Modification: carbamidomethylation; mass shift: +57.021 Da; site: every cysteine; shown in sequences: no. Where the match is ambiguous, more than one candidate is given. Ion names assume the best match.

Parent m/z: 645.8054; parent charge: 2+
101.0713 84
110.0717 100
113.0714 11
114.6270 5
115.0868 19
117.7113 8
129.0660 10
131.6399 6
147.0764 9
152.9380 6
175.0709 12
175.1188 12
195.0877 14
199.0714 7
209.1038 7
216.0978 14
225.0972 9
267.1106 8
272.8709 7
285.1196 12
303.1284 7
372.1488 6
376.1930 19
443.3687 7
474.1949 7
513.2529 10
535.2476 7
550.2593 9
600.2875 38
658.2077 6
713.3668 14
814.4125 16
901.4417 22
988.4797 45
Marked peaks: [(101.07, "imm Q"), (110.07, "imm H"), (147.08, "a2+"), (175.07, "b2+"), (175.12, "y1+"), (216.10, "int. SQ"), (225.10, "int. SH"), (285.12, "b3-H2O+"), (303.13, "b3+"), (372.15, "b4-H2O+"), (376.19, "y3+"), (513.25, "y4+"), (550.26, "y10-NH3++"), (600.29, "y5+"), (713.37, "y6+"), (814.41, "y7+"), (901.44, "y8+"), (988.48, "y9+")]
Rank 1: SSQSSTLSHSNR, almost certain
PTMs: none; Calculated monoisotopic mass: 1289.5960 Da; Share of listed intensity explained: 76%; Backbone bonds with an ion: 9 of 11; Protein: Plakophilin-1 (PKP1, Q13835); Residues: 56-67; Organism: Homo sapiens; Neutral mass: 1289.596 Da; Residues whose order the peaks leave open: S10-N11

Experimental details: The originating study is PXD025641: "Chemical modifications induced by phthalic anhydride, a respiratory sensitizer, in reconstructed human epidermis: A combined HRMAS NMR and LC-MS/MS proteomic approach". Species: Homo sapiens. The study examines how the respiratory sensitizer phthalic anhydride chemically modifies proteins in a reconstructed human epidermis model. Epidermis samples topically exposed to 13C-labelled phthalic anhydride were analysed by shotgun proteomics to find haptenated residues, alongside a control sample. Experimental condition: material: reconstructed human epidermis; treatment: phthalic anhydride (13C). The digest was prepared with trypsin. MS instrument: Q Exactive HF.